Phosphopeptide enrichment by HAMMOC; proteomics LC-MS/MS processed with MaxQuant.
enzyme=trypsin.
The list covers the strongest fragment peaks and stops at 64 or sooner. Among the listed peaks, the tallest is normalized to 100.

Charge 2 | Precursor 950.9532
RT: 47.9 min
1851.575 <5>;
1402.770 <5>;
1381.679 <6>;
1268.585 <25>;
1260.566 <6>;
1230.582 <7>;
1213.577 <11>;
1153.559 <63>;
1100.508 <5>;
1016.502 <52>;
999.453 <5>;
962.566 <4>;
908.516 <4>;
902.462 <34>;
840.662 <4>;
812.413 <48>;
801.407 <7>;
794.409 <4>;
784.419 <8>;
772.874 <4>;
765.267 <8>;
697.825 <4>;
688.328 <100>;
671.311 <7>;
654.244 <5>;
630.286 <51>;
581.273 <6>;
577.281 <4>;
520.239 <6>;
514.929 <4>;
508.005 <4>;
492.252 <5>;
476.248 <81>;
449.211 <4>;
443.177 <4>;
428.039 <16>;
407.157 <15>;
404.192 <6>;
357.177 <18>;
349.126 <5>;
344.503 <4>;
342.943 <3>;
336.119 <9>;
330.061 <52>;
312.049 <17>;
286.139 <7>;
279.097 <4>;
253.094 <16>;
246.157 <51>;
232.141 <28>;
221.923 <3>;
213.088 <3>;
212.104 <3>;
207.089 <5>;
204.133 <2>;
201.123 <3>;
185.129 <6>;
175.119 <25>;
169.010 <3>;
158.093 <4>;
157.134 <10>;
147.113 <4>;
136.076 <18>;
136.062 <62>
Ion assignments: [(175.12, "y1"), (246.16, "y2"), (476.25, "y4"), (688.33, "y6"), (801.41, "y7"), (902.46, "y8"), (1016.50, "y9"), (1153.56, "y10"), (577.28, "y10(2+)"), (1268.59, "y11"), (1381.68, "y12"), (772.87, "y13(2+)"), (185.13, "b2"), (357.18, "b4"), (520.24, "b5"), (999.45, "b9"), (1100.51, "b10"), (1213.58, "b11"), (158.09, "y1-NH3"), (671.31, "y6-NH3"), (157.13, "a2"), (213.09, "internal-PD"), (253.09, "internal-DH"), (279.10, "internal-DY"), (286.14, "internal-IGD"), (336.12, "internal-GDY"), (443.18, "internal-PDTE"), (136.08, "imm(Y)")]
Likeliest peptide: AIGDYIDHNTLPDTEAR (0.99)
Formula: C81H125N23O30
Theoretical neutral mass: 1899.8963 Da
Matched intensity: 58%
Bonds covered: 12 of 16
Neutral mass: 1899.892 Da